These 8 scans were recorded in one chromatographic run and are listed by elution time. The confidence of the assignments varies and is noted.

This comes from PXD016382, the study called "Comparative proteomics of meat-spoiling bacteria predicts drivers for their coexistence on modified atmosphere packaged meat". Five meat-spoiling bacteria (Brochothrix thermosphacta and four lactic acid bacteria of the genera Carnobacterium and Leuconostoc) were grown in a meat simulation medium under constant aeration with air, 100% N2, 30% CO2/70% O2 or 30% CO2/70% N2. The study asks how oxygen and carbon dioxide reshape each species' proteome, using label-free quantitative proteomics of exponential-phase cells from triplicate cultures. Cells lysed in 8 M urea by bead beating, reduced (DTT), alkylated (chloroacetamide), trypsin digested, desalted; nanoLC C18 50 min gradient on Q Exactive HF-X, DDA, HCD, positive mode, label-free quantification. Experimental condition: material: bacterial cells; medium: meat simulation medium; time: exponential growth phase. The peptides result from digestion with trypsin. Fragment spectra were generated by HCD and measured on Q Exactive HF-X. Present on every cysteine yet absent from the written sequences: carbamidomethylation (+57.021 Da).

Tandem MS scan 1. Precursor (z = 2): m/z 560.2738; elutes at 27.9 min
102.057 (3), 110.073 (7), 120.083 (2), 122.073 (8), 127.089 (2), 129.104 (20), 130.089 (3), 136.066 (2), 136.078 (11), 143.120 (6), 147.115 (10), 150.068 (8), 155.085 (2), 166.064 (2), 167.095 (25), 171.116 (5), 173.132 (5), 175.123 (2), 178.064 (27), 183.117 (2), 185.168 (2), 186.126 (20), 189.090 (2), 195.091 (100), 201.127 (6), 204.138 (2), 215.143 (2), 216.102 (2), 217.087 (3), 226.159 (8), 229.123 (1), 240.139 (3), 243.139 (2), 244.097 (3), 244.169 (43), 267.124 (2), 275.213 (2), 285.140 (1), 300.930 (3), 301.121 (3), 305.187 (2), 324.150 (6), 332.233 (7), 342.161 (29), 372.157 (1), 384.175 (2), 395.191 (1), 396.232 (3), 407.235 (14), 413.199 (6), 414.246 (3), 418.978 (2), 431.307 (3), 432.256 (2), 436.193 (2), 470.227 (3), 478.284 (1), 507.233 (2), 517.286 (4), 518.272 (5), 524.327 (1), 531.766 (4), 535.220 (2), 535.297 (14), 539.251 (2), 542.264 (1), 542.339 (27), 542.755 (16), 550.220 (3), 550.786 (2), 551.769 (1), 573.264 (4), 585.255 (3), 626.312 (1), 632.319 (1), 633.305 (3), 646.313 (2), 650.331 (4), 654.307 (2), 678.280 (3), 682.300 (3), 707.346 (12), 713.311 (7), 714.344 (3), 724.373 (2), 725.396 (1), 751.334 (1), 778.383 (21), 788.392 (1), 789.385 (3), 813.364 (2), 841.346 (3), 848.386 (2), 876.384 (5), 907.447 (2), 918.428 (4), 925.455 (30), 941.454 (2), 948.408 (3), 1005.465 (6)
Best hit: GHFAGN[Deamidated]QYPK - 99%
Peak assignments: 147.12 = y1 | 244.17 = y2 | 407.24 = y3 | 535.30 = y4 | 650.33 = y5 | 707.35 = y6 | 778.38 = y7 | 925.46 = y8 | 531.77 = y9(2+) | 195.09 = b2 | 342.16 = b3 | 413.20 = b4 | 585.26 = b6 | 713.31 = b7 | 876.38 = b8 | 129.10 = y1-18 | 130.09 = y1-17 | 226.16 = y2-18 | 517.29 = y4-18 | 518.27 = y4-17 | 324.15 = b3-18 | 395.19 = b4-18 | 167.10 = a2 | 848.39 = a8 | 216.10 = internal N[Deamidated]Q-28 | 244.10 = internal N[Deamidated]Q | 285.14 = internal HF | 301.12 = internal GN[Deamidated]Q | 372.16 = internal AGN[Deamidated]Q | 110.07 = immonium H | 120.08 = immonium F | 136.08 = immonium Y

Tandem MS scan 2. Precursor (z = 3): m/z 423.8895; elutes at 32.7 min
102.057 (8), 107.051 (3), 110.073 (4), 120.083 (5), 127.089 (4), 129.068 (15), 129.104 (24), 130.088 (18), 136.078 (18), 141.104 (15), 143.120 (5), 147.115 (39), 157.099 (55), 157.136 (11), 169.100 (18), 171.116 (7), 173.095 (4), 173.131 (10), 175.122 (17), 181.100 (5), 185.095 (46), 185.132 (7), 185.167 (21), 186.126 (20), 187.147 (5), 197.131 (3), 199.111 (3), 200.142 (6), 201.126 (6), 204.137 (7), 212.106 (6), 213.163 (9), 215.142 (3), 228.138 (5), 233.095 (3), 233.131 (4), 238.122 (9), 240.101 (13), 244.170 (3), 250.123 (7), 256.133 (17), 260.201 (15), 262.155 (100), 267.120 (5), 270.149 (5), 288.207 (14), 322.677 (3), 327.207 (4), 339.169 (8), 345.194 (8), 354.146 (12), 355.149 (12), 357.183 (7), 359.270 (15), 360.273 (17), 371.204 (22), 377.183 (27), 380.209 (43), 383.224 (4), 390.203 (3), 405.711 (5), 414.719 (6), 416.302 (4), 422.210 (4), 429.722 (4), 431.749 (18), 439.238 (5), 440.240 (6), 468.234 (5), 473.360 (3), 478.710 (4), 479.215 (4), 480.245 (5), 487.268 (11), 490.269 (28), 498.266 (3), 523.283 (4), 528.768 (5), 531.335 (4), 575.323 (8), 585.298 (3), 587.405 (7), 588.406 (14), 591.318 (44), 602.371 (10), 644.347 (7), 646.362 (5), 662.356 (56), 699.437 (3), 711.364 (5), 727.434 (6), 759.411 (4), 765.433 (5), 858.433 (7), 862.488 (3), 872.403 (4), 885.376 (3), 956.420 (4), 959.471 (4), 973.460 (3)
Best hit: NYEPYADKIR picked at isotope +1 - 90%
Peak assignments: 175.12 = y1 | 288.21 = y2 | 416.30 = y3 | 531.34 = y4 | 602.37 = y5 | 765.43 = y6 | 383.22 = y6(2+) | 862.49 = y7 | 431.75 = y7(2+) | 200.14 = y3-17(2+) | 487.27 = y8-18(2+) | 250.12 = a2 | 102.06 = immonium E | 136.08 = immonium Y

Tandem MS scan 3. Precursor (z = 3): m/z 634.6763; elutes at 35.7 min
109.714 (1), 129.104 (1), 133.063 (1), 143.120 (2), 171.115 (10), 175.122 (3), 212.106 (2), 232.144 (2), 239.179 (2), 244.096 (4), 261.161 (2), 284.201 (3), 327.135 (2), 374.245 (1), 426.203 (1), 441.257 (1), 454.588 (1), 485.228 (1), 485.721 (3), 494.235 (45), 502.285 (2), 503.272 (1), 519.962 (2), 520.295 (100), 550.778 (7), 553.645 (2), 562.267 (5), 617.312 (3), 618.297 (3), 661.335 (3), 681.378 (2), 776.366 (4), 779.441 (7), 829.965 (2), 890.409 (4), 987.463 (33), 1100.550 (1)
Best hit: DQTPVHITEERPLPNR - 90%
Peak assignments: 175.12 = y1 | 441.26 = y7(2+) | 681.38 = y11(2+) | 779.44 = y13(2+) | 519.96 = y13(3+) | 829.97 = y14(2+) | 553.65 = y14(3+) | 244.10 = b2 | 327.14 = b3-18

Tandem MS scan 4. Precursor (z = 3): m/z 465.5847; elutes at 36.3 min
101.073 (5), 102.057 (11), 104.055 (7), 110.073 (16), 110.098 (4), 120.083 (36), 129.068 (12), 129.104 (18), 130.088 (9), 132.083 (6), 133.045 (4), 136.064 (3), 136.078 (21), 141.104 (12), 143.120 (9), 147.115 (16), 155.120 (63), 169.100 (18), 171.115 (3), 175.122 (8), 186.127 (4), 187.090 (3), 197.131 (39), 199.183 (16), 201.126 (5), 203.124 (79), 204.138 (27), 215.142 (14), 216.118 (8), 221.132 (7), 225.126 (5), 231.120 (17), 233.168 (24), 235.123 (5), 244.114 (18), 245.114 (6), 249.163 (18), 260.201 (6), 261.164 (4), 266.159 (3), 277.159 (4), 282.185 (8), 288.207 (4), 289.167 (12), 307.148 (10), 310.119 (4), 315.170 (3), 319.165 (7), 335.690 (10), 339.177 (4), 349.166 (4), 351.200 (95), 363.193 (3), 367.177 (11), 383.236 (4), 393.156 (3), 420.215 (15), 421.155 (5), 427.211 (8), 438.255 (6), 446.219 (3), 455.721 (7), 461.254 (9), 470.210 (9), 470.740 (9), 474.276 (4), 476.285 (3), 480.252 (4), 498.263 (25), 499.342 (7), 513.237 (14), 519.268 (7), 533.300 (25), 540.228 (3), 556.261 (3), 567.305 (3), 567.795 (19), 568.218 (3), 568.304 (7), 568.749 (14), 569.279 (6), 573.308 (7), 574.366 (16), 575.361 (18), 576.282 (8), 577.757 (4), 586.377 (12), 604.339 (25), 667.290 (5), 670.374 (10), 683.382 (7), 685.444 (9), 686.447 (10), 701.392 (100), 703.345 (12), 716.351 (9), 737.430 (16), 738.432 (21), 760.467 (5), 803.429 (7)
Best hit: LFPPHNIN[Deamidated]GTAGR - 50%
Peak assignments: 175.12 = y1 | 461.25 = y5 | 576.28 = y6 | 470.74 = y9(2+) | 519.27 = y10(2+) | 567.80 = y11(2+) | 261.16 = b2 | 233.17 = a2 | 110.07 = immonium H | 120.08 = immonium F

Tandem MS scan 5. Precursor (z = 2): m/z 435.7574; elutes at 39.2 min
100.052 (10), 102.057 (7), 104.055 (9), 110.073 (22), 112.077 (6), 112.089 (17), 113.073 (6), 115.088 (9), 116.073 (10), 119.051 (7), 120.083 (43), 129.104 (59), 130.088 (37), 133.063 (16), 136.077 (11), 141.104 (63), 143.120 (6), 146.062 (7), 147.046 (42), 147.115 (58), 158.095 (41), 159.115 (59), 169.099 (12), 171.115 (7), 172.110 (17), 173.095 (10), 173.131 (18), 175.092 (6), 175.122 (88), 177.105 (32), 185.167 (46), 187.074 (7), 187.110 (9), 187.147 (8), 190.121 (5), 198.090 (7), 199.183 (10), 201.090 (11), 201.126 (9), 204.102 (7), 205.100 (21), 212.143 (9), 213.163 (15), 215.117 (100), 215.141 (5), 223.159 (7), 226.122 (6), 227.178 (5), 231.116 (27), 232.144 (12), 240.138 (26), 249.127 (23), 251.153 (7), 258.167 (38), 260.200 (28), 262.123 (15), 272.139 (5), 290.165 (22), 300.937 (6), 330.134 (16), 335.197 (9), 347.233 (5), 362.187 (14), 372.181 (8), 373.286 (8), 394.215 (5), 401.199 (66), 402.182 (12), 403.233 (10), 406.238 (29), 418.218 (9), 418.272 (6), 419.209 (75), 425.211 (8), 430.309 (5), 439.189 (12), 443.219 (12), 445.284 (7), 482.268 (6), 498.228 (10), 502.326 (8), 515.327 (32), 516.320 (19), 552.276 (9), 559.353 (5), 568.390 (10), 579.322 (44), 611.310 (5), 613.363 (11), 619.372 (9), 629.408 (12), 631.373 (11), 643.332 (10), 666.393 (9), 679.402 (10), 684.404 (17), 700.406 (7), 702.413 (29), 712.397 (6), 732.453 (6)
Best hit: S[Dehydrated]VAEEIIK - 80%
Peak assignments: 147.12 = y1 | 260.20 = y2 | 373.29 = y3 | 502.33 = y4 | 631.37 = y5 | 702.41 = y6 | 169.10 = b2 | 240.14 = b3 | 498.23 = b5 | 611.31 = b6 | 129.10 = y1-18 | 130.09 = y1-17 | 613.36 = y5-18 | 684.40 = y6-18 | 141.10 = a2 | 212.14 = a3 | 102.06 = immonium E

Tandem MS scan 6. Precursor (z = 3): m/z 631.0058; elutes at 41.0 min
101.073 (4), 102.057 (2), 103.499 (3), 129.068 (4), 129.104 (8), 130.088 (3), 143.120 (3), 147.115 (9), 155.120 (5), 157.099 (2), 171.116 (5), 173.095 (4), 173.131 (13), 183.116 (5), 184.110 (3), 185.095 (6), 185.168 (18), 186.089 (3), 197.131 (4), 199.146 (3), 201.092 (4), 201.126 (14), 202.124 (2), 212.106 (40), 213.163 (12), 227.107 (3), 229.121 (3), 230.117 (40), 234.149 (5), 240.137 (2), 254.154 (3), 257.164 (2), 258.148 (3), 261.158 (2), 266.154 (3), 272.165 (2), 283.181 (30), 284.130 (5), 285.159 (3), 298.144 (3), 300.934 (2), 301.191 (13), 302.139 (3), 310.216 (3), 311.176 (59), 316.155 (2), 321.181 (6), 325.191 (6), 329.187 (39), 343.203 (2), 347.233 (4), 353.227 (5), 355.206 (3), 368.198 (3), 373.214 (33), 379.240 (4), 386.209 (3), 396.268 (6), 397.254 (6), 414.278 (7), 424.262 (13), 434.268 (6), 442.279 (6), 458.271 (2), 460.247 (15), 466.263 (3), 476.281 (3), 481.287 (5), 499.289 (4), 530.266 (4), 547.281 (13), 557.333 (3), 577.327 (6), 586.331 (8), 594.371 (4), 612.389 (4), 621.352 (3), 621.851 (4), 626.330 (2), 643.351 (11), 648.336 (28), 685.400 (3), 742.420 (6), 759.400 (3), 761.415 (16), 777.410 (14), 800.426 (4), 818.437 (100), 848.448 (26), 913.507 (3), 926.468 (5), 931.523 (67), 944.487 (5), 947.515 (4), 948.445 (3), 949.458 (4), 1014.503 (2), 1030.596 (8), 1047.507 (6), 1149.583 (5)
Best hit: ANKTDLVN[Deamidated]SVAEATELSK - 90%
Peak assignments: 147.12 = y1 | 234.15 = y2 | 347.23 = y3 | 476.28 = y4 | 577.33 = y5 | 777.41 = y7 | 848.45 = y8 | 947.52 = y9 | 1149.58 = y11 | 186.09 = b2 | 530.27 = b5 | 643.35 = b6 | 742.42 = b7 | 944.49 = b9 | 129.10 = y1-18 | 130.09 = y1-17 | 458.27 = y4-18 | 759.40 = y7-18 | 626.33 = b6-17 | 926.47 = b9-18 | 102.06 = immonium E

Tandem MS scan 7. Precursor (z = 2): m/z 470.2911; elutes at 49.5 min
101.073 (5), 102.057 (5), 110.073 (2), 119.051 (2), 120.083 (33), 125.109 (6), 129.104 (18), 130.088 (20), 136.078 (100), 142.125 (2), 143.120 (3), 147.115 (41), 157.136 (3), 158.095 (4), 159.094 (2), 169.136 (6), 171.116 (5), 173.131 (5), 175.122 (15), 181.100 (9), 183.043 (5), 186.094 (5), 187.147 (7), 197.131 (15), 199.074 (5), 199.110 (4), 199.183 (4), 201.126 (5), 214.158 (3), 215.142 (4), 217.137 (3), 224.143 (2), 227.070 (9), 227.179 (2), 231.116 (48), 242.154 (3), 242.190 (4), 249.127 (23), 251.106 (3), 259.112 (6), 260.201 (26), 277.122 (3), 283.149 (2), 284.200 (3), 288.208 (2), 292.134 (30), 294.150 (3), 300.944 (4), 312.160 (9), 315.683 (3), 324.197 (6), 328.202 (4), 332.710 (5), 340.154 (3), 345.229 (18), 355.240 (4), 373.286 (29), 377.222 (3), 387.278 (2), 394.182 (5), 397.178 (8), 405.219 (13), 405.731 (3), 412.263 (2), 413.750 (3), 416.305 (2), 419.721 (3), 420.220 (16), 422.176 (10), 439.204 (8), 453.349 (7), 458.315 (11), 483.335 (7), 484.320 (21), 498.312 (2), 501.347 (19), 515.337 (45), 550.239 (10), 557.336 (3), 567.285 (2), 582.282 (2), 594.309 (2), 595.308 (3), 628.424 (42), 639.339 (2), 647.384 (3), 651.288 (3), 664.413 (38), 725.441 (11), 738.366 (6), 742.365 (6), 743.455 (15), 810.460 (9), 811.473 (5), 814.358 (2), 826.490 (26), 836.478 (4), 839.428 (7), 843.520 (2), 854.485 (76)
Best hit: LT[Dehydrated]DLGLGLR - 75% / LTD[Dehydrated]LGLGLR - 15%
Too few site-determining ions to place the modification firmly.
Peak assignments, assuming the first: 175.12 = y1 | 288.21 = y2 | 345.23 = y3 | 458.32 = y4 | 515.34 = y5 | 628.42 = y6 | 743.46 = y7 | 826.49 = y8 | 413.75 = y8(2+) | 197.13 = b2 | 312.16 = b3 | 158.10 = y1-17 | 328.20 = y3-17 | 498.31 = y5-17 | 725.44 = y7-18 | 294.15 = b3-18 | 169.14 = a2 | 284.20 = internal LGL

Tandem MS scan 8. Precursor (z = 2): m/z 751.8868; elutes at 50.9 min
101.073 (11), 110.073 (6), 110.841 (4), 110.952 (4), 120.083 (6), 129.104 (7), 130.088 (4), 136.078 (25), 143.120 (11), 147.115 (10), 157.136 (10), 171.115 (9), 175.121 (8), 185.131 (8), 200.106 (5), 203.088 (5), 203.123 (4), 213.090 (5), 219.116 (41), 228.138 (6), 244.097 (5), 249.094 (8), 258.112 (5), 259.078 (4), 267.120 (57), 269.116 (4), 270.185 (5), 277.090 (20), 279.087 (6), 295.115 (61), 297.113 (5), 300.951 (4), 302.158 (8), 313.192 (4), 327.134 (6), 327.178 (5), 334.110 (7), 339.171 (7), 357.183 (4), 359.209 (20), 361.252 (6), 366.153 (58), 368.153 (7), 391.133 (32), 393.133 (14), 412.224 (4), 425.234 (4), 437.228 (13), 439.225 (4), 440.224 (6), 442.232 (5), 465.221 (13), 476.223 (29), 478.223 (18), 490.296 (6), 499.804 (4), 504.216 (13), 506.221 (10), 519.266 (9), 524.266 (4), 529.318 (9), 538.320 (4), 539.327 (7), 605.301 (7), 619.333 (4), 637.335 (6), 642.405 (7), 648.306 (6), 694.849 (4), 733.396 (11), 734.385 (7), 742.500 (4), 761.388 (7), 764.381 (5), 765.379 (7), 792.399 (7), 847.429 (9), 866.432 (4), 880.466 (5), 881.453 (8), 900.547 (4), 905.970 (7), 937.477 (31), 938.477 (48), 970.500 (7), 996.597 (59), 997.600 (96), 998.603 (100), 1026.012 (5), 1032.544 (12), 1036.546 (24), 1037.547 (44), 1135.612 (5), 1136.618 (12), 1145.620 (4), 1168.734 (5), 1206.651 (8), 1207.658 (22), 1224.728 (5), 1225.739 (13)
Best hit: YMAVVGFNEETIK picked at isotope +2 - 99%
Peak assignments: 147.12 = y1 | 361.25 = y3 | 490.30 = y4 | 619.33 = y5 | 937.48 = y8 | 1036.55 = y9 | 1135.61 = y10 | 1206.65 = y11 | 295.12 = b2 | 366.15 = b3 | 465.22 = b4 | 129.10 = y1-18 | 130.09 = y1-17 | 267.12 = a2 | 437.23 = a4 | 270.19 = internal AVV | 302.16 = internal MAV | 120.08 = immonium F | 136.08 = immonium Y | 938.48 = y8+i | 1037.55 = y9+i | 1136.62 = y10+i | 1207.66 = y11+i